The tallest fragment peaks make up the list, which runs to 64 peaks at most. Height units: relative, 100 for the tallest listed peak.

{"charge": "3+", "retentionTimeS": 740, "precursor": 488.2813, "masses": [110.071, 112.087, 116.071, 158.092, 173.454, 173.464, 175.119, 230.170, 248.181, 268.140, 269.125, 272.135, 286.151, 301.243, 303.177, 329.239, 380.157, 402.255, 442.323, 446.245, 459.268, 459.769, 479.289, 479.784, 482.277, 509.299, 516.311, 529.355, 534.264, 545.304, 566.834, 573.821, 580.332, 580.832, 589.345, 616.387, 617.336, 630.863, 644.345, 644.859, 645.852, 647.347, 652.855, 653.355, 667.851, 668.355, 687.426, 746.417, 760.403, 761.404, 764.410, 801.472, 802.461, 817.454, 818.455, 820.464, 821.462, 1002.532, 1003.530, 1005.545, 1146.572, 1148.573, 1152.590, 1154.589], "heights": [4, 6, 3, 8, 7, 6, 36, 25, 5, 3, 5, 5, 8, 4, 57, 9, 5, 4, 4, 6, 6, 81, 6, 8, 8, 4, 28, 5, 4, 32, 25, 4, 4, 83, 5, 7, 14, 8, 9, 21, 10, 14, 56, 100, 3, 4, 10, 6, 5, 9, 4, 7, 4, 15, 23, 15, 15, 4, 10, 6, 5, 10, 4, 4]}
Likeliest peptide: (tmt)-SEK(tmt)DLEQR
Estimated probability: 99%
Runners-up: none in contention
Precursor mass error: +1.9 ppm; Matched intensity: 45%; Species: Homo sapiens; Precursor neutral mass: 1461.822 Da; Order not fixed by the main ion series: none
Ion assignments:
- 580.832: b6 2+
- 459.769: b4 2+
- 303.177: y2
- 175.119: y1
- 545.304: y4
- 516.311: b5 2+
- 230.170: cleaved tag
- 644.859: b7 2+
- 158.092: y1-NH3
- 286.151: y2-NH3
- 482.277: parent-H2O 3+
- 112.087: immonium R-NH3
- 446.245: b2
- 573.821: y7 2+
- 509.299: y6 2+
- 402.255: b3 2+

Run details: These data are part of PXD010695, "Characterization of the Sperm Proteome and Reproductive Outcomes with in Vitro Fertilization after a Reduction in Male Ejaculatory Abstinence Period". The sample under study is from Homo sapiens. Sample conditions: material: sperm from semen; clinical group: normal. The digestion used trypsin. Run on Orbitrap Fusion, fragmented with HCD.